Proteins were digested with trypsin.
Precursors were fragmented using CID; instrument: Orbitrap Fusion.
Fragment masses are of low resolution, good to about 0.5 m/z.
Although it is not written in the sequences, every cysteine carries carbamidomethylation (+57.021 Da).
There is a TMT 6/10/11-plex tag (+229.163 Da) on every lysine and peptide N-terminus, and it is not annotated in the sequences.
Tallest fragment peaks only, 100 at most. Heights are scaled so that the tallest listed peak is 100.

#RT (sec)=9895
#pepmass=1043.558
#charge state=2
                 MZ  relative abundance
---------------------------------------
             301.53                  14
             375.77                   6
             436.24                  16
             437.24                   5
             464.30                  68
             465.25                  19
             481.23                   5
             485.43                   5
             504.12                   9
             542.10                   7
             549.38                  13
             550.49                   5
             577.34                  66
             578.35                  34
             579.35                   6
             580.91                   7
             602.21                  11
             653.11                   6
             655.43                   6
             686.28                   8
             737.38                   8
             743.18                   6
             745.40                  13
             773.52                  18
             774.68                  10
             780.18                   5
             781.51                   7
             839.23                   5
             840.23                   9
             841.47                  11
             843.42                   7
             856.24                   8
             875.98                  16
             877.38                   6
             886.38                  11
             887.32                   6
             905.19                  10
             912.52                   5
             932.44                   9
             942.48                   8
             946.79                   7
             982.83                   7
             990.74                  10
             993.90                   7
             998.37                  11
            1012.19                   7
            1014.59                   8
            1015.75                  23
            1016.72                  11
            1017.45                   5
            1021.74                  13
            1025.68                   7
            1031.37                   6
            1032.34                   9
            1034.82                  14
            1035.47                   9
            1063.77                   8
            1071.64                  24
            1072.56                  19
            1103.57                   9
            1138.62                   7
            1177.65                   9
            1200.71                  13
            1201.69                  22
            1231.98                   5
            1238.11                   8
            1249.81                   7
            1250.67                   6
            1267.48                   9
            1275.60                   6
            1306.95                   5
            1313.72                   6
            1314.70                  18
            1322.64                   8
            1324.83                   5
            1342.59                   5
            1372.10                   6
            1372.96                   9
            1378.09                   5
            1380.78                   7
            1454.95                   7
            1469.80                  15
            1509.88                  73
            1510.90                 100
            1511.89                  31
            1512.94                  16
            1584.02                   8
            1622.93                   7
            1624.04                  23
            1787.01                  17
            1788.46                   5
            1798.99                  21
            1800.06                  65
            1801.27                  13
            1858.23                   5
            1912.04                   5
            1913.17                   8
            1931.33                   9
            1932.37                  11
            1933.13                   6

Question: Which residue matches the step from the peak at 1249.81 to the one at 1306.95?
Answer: Peak-to-peak difference 57.14; matches glycine (G), residue mass 57.02.

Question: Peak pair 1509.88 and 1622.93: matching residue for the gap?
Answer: The gap is 113.05, which matches leucine or isoleucine (L/I), residue mass 113.08.

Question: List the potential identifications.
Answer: AYLPVLESFGFETDLR
Chance of being right: 99%

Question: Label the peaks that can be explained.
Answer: 1509.88: y13; 464.30: b2; 577.34: b3; 1071.64: y9; 1015.75: b7; 1798.99: b14; 465.25: b2 13C; 1072.56: y9 13C; 773.52: b5; 436.24: a2; 301.53: b1; 1034.82: precursor-H2O++; 549.38: a3; 1200.71: y10; 1016.72: b7 13C; 774.68: b5 13C; 1035.47: precursor-NH3++; 504.12: y4; 1913.17: b15 13C; 1622.93: y14; 1249.81: b9; 1313.72: y11; 1250.67: b9 13C; 1912.04: b15; 1231.98: b9-H2O; 1306.95: b10

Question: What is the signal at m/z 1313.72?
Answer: For m/z 1313.72, the assignment is y11: the last 11 residues (LESFGFETDLR), charge 1+.

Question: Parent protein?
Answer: Small nuclear ribonucleoprotein component (PAPYR_3939, A0ABQ8UKZ9), residues 896 to 911.

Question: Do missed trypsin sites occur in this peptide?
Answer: No missed cleavages.